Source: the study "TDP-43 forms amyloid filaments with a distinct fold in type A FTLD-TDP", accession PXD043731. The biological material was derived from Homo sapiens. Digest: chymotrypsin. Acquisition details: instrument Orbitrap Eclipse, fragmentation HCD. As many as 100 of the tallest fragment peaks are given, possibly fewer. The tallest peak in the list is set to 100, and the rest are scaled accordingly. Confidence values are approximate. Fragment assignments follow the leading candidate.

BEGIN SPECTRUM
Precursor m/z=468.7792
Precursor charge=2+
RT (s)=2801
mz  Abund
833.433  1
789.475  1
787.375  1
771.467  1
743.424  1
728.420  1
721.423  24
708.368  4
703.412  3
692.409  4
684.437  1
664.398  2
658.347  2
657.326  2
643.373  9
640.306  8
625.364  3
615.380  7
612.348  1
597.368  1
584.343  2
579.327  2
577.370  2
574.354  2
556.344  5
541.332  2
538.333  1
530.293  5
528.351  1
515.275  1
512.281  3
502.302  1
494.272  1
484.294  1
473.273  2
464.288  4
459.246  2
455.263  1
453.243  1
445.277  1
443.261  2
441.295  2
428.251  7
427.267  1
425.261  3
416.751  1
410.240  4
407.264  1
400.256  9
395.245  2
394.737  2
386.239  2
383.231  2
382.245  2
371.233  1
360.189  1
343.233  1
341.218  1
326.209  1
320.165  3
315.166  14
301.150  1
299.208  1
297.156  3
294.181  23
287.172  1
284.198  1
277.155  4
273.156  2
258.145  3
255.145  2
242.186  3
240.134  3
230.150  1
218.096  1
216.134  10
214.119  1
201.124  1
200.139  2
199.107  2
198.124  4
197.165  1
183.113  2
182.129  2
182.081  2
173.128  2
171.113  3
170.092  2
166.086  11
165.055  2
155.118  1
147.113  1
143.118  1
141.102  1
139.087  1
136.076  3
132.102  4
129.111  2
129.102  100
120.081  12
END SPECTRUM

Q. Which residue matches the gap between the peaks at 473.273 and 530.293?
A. The gap comes to 57.020. The residue that fits is glycine (G), residue mass 57.021.

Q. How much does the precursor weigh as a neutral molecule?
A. Take the m/z, subtract 1.00728, multiply what remains by 2, and you get 935.544 Da.

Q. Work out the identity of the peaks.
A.
y1 +F 166.086
y2 +K 294.181
y3 +I 407.264
y4 +G 464.288
y5 +L 577.370
y6 +S 664.398
y7 +G 721.423
y8++ +K 425.261
b2 +SK 216.134
b3 +G 273.156
b4 +S 360.189
b5 +L 473.273
b6 +G 530.293
b7 +I 643.373
b8 +K 771.467
b8++ 386.239
y2-NH3 277.155
y7-H2O 703.412
y8-NH3++ 416.751
b2-H2O 198.124
b2-NH3 199.107
b3-H2O 255.145
b5-H2O 455.263
b6-H2O 512.281
b7-H2O 625.364
a5 445.277
a6 502.302
a7 615.380
internal-GSL-H2O 240.134
internal-GSL 258.145
internal-LGI 284.198
internal-GIK 299.208
internal-GSLG 315.166
imm(F) 120.081

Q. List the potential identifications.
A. SKGSLGIKF
Estimated probability: 99%

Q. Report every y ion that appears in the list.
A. y1, y2, y3, y4, y5, y6, y7 and y8.

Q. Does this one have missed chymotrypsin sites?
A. Missed sites: 1, after L5.